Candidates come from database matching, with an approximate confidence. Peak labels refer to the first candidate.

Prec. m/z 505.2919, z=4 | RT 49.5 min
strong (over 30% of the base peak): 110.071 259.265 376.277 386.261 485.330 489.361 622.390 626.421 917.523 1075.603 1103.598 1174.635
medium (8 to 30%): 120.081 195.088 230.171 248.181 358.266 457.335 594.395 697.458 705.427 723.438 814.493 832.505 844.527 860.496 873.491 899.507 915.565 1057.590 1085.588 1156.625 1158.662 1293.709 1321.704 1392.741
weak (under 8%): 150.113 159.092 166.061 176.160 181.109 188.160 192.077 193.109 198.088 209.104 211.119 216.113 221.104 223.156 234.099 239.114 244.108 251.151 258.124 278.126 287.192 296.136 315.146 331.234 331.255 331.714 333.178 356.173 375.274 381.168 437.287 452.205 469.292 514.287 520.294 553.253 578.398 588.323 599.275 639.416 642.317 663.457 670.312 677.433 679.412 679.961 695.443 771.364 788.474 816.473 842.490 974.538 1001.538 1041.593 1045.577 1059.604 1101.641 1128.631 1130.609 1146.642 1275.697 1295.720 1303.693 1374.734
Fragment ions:
ion	m/z
imm. H	110.071
imm. F	120.081
imm. W	159.092
internal AH-CO	181.109
internal HG	195.088
internal AH	209.104
internal HT-CO	211.119
internal GW-CO	216.113
internal HT-H2O	221.104
internal HL-CO	223.156
cleaved tag	230.171
internal HT	239.114
internal GW	244.108
internal HL	251.151
internal WA	258.124
internal THG-H2O	278.126
b1	287.192
internal THG	296.136
internal GWA	315.146
internal FAH	356.173
a2	358.266
y1	376.277
internal HGW	381.168
b2	386.261
internal HGWA	452.205
a3	457.335
b3	485.330
y2	489.361
a4	594.395
b4	622.390
y3	626.421
a5	695.443
y4	697.458
b5-H2O	705.427
b5	723.438
a6	832.505
b6-H2O	842.490
y5	844.527
b6	860.496
b7-H2O	899.507
y6	915.565
b7	917.523
a8	1075.603
b8-H2O	1085.588
y7	1101.641
b8	1103.598
a9	1146.642
b9-H2O	1156.625
y8	1158.662
b9	1174.635
a10	1293.709
y9	1295.720
b10-H2O	1303.693
b10	1321.704
b11-H2O	1374.734
b11	1392.741
Likeliest peptide: [TMT6plex]-GVVHTHGWAFAHLK[TMT6plex]
Certainty: 99%
Other possibilities: none
PTMs: a TMT 6/10/11-plex tag on the N-terminus and a TMT 6/10/11-plex tag on K14
Molecular formula: C90[13C]8H146N24[15N]2O20
Calculated mass: 2017.1416 Da
Error: -1.5 ppm
Bonds covered: 13 of 13
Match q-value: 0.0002
Order not fixed by the main ion series: none

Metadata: Sample from Bacillus subtilis PY79. The protease used was trypsin. Instrument: Orbitrap Fusion.